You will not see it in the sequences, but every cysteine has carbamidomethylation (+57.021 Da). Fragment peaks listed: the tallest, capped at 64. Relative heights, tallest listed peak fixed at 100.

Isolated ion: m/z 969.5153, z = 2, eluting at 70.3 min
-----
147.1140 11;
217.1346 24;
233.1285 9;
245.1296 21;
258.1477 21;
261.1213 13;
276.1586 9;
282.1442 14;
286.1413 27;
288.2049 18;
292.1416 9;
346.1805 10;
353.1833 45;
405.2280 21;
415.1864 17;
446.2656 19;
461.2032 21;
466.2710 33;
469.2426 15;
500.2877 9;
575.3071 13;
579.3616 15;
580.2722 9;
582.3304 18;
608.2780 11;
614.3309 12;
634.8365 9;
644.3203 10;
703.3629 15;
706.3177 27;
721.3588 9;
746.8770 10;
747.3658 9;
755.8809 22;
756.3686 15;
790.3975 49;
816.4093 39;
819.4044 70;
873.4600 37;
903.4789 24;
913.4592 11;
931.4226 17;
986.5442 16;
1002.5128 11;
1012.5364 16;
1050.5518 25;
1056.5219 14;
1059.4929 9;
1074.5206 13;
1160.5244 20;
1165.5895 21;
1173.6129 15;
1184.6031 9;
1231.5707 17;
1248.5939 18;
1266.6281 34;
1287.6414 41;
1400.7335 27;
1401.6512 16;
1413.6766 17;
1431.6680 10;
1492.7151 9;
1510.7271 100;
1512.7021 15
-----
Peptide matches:
  TVNIPFTDFLSQEGLEK, highly likely, 90%
Chemical formula: C88H136N20O29
Calculated mass: 1936.9782 Da
Precursor mass error: +19.5 ppm
Backbone bonds with an ion: 12 of 16
Source protein: 3-mercaptopyruvate sulfurtransferase (MPST, P25325)
Residues whose order the peaks leave open: T1-I4, G14-L15
Identified fragments:
-----
147.1140 11 y1;
217.1346 24 ?;
233.1285 9 ?;
245.1296 21 ?;
258.1477 21 y2-H2O;
261.1213 13 ?;
276.1586 9 y2;
282.1442 14 ?;
286.1413 27 ?;
288.2049 18 ?;
292.1416 9 ?;
346.1805 10 internal PFT;
353.1833 45 ?;
405.2280 21 ?;
415.1864 17 ?;
446.2656 19 y4;
461.2032 21 internal PFTD;
466.2710 33 ?;
469.2426 15 ?;
500.2877 9 ?;
575.3071 13 y5;
579.3616 15 ?;
580.2722 9 ?;
582.3304 18 ?;
608.2780 11 internal PFTDF;
614.3309 12 ?;
634.8365 9 ?;
644.3203 10 ?;
703.3629 15 y6;
706.3177 27 ?;
721.3588 9 internal PFTDFL;
746.8770 10 y13-H2O++;
747.3658 9 y13-NH3++;
755.8809 22 y13++;
756.3686 15 ?;
790.3975 49 y7;
816.4093 39 ?;
819.4044 70 ?;
873.4600 37 ?;
903.4789 24 y8;
913.4592 11 ?;
931.4226 17 ?;
986.5442 16 ?;
1002.5128 11 ?;
1012.5364 16 ?;
1050.5518 25 y9;
1056.5219 14 ?;
1059.4929 9 ?;
1074.5206 13 ?;
1160.5244 20 ?;
1165.5895 21 y10;
1173.6129 15 ?;
1184.6031 9 ?;
1231.5707 17 ?;
1248.5939 18 y11-H2O;
1266.6281 34 y11;
1287.6414 41 ?;
1400.7335 27 ?;
1401.6512 16 ?;
1413.6766 17 y12;
1431.6680 10 ?;
1492.7151 9 b13;
1510.7271 100 y13;
1512.7021 15 ?
-----

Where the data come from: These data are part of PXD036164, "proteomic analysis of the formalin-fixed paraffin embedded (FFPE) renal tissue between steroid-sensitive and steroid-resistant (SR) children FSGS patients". The sample was obtained from Homo sapiens. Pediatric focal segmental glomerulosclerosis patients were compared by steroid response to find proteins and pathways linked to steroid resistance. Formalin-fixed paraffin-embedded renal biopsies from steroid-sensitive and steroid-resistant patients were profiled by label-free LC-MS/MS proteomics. Experimental condition: material: kidney biopsy, formalin-fixed paraffin-embedded; clinical group: focal segmental glomerulosclerosis (children). Protein digestion was performed with trypsin. Instrument: Q Exactive HF; fragmentation: HCD.